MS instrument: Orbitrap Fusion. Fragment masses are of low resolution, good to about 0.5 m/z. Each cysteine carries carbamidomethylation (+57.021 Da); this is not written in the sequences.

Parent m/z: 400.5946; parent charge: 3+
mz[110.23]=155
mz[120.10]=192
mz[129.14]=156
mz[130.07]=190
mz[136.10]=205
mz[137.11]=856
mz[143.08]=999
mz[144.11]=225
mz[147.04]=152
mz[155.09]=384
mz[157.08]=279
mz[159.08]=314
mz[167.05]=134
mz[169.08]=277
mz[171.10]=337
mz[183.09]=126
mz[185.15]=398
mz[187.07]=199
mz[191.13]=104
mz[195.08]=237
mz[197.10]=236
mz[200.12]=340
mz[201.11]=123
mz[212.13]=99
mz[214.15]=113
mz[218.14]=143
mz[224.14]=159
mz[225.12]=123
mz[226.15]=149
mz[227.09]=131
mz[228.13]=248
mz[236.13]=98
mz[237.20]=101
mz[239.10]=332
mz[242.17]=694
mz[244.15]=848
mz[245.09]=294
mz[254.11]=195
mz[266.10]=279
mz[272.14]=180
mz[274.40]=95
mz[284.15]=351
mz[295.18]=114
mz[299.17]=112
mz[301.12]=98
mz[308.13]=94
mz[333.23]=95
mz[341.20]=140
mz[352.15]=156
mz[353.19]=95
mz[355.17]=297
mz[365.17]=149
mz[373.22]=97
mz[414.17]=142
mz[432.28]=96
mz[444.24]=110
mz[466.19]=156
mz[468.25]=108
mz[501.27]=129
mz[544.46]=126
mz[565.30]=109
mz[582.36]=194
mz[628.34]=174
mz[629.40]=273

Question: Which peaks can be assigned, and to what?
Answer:
155.09 y1
242.17 y2
355.17 y3
468.25 y4
582.36 y5
341.20 y6(2+)
236.13 b2
333.23 b3
432.28 b4
137.11 y1-18
218.14 b2-18

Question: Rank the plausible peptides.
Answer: K[Label:13C(6)15N(2)]VPVSVNLLSK[Label:13C(6)15N(2)] (prob. 0.99)

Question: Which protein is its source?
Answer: Ribosomal L1 domain-containing protein 1 (RSL1D1, O76021), residues 178 to 188.

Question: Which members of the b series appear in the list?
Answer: b2, b3 and b4.